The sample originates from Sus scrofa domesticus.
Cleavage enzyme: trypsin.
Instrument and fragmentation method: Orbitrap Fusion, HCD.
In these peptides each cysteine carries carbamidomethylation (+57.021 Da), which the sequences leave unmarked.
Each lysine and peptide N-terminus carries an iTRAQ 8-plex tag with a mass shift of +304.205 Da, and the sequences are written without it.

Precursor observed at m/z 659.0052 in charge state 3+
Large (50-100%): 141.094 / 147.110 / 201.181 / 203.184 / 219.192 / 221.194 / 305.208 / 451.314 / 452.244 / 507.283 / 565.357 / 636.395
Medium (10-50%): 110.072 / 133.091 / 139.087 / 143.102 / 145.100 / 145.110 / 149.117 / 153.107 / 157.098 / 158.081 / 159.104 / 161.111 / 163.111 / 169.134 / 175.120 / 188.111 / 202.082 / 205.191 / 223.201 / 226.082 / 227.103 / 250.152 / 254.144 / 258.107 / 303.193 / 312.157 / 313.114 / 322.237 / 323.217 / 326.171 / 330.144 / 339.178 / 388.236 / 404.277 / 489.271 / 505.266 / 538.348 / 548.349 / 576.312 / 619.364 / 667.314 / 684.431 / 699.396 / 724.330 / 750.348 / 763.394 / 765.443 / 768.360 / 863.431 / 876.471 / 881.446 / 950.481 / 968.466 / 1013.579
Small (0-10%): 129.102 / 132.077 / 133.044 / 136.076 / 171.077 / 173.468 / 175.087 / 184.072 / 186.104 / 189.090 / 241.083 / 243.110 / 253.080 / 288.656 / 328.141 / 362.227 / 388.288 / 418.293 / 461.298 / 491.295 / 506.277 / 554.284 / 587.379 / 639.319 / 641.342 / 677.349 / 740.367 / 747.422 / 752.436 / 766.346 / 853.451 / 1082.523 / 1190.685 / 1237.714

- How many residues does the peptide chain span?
  Peptide length = 11 residues.

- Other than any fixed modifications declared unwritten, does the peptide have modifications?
  Modified: yes (oxidation on W1).

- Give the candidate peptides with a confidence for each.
  1) W(ox)CTISNQEANK: 90%

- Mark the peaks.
  133.044 → immonium C(cam)
451.314 → y1
507.283 → b1
565.357 → y2
619.364 → y3-NH3
636.395 → y3
639.319 → a2
667.314 → b2
740.367 → a3
747.422 → y4-H2O
750.348 → b3-H2O
765.443 → y4
768.360 → b3
853.451 → a4
863.431 → b4-H2O
876.471 → y5-NH3
881.446 → b4
968.466 → b5
1082.523 → b6

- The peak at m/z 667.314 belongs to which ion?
  The peak at m/z 667.314 belongs to b2, i.e. the first 2 residues (WC), charge 1+.